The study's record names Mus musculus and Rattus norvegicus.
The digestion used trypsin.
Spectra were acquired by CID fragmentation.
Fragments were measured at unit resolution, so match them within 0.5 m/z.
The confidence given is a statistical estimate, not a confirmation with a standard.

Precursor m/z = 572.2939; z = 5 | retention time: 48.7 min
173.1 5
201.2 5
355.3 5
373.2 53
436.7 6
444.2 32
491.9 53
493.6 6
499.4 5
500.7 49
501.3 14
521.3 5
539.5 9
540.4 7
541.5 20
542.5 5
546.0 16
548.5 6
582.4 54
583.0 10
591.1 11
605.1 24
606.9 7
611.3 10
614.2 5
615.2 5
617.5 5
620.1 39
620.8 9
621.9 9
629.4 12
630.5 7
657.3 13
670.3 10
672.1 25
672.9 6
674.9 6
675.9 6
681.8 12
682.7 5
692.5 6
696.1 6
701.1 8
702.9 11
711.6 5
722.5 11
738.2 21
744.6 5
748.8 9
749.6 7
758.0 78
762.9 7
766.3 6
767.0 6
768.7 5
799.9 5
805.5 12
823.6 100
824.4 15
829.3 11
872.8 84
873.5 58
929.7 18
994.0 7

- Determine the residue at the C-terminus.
  Arginine, symbol R.

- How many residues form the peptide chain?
  27 residues long.

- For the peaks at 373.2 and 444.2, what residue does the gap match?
  Observed difference: 71.0. Matching residue: alanine (A). Residue mass: 71.0.

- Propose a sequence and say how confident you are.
  1. AGIPKEEVKEVYMGNVIQGGEGQAPTR, probability 99%

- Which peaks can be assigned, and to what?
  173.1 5 n/a
201.2 5 n/a
355.3 5 y3-H2O+
373.2 53 y3+
436.7 6 y9++
444.2 32 y4+
491.9 53 n/a
493.6 6 n/a
499.4 5 n/a
500.7 49 y10++
501.3 14 n/a
521.3 5 n/a
539.5 9 n/a
540.4 7 n/a
541.5 20 b10++
542.5 5 n/a
546.0 16 n/a
548.5 6 n/a
582.4 54 b16+++
583.0 10 n/a
591.1 11 b11++
605.1 24 n/a
606.9 7 y12++
611.3 10 y6-H2O+
614.2 5 n/a
615.2 5 n/a
617.5 5 n/a
620.1 39 b17+++
620.8 9 n/a
621.9 9 n/a
629.4 12 y6+
630.5 7 n/a
657.3 13 n/a
670.3 10 n/a
672.1 25 n/a
672.9 6 n/a
674.9 6 n/a
675.9 6 n/a
681.8 12 b19+++
682.7 5 n/a
692.5 6 y14++
696.1 6 n/a
701.1 8 n/a
702.9 11 n/a
711.6 5 n/a
722.5 11 n/a
738.2 21 b13++
744.6 5 n/a
748.8 9 y15-H2O++ or y21-H2O+++
749.6 7 n/a
758.0 78 y15++
762.9 7 n/a
766.3 6 b14++
767.0 6 n/a
768.7 5 n/a
799.9 5 n/a
805.5 12 b23+++
823.6 100 b15++
824.4 15 n/a
829.3 11 b24+++
872.8 84 b16++ or y24+++
873.5 58 n/a
929.7 18 b17++ or y26+++
994.0 7 n/a

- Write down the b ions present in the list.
  b10, b11, b13, b14, b15, b16, b17, b19, b23 and b24.

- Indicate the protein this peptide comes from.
  Acetyl-CoA acetyltransferase, mitochondrial (Acat1, Q8QZT1, Mus musculus), residues 76 to 102 (other genes whose proteins hold it: 1).

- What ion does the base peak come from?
  The peak at m/z 823.6 is the ion b15++, which here means the first 15 residues (AGIPKEEVKEVYMGN), charge 2+.

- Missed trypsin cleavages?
  Cleavage did not occur after K5 and K9; the total is 2.